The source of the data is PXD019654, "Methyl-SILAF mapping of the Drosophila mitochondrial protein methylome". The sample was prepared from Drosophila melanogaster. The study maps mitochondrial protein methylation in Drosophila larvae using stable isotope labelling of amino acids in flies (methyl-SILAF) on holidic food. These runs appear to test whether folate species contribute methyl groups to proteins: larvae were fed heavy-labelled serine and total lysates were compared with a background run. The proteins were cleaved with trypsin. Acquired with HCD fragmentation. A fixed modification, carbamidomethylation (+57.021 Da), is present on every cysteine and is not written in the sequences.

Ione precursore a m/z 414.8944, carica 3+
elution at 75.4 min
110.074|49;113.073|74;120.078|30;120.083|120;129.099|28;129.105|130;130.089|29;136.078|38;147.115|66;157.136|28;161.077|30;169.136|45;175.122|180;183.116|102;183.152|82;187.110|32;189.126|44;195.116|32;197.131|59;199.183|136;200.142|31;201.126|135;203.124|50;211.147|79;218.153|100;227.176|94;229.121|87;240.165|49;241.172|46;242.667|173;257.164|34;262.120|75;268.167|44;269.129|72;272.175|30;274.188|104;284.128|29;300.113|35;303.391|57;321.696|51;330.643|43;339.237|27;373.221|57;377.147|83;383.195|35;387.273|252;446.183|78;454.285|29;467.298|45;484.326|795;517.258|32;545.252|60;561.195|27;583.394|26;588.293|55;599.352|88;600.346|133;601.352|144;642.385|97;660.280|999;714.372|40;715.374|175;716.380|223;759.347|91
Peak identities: 175.12 y1, 211.15 int PL, 229.12 int EV, 242.67 y4^2, 257.16 y2-NH3, 274.19 y2, 300.11 b2-NH3, 330.64 b5^2, 387.27 y3, 446.18 b3, 467.30 y4-NH3, 484.33 y4, 517.26 a4, 545.25 b4, 583.39 y5, 660.28 b5, 759.35 b6
Candidate sequences:
- CREVDVPLVR, firm, 99%
Mods: only the fixed ones
Calculated mass: 1241.6550 Da
Precursor mass error: +5.1 ppm
Matched intensity: 49%
Cleavages seen: 7 of 9
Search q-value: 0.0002
Source protein: V-type proton ATPase subunit E (Vha26, P54611)
Residues: 136-145
Organism: Drosophila melanogaster
Neutral mass: 1241.661 Da
Order taken from the database: C1-E3